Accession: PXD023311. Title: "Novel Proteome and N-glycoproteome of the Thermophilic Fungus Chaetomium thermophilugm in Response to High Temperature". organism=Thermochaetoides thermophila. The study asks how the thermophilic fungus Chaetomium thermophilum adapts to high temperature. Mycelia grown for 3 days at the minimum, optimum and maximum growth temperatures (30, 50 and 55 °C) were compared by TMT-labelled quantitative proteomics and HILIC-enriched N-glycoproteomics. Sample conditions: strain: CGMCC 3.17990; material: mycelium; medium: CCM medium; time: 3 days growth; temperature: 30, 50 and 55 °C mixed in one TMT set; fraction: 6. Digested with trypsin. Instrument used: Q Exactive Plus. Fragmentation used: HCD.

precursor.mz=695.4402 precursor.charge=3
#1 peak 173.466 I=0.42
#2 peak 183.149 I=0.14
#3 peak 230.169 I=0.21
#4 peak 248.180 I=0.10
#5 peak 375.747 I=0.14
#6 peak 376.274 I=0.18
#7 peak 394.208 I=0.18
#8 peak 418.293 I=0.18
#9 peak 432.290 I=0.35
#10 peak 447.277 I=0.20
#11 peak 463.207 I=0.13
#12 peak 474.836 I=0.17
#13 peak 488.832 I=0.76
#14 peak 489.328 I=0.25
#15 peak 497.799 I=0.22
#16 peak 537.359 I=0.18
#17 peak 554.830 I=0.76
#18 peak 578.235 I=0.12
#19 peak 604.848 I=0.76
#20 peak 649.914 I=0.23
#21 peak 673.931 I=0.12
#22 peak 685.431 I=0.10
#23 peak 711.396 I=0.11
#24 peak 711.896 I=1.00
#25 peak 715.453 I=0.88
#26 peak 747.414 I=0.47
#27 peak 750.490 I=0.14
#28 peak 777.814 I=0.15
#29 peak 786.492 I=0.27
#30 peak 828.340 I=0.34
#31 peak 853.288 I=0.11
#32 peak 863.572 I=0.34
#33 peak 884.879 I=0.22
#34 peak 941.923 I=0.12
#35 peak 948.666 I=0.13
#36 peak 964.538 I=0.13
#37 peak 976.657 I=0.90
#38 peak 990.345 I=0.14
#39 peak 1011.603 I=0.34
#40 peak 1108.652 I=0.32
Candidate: (tmt)-K(tmt)YLLPPQAPELK(tmt)
Match confidence: 99%
Modifications: a TMT 6/10/11-plex tag on the N-terminus, a TMT 6/10/11-plex tag on K1 and a TMT 6/10/11-plex tag on K12 | Molecular formula: C91[13C]12H169N18[15N]3O23 | Backbone bonds with an ion: 7 of 11 | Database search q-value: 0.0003
Fragment matches:
* 376.274 = y1+
* 715.453 = y4+
* 786.492 = y5+
* 1011.603 = y7+
* 1108.652 = y8+
* 554.830 = y8++
* 750.490 = b2+
* 375.747 = b2++
* 863.572 = b3+
* 432.290 = b3++
* 976.657 = b4+
* 488.832 = b4++
* 537.359 = b5++
* 649.914 = b7++
* 685.431 = b8++
* 948.666 = a4+
* 394.208 = int PPQA
* 230.169 = intact tag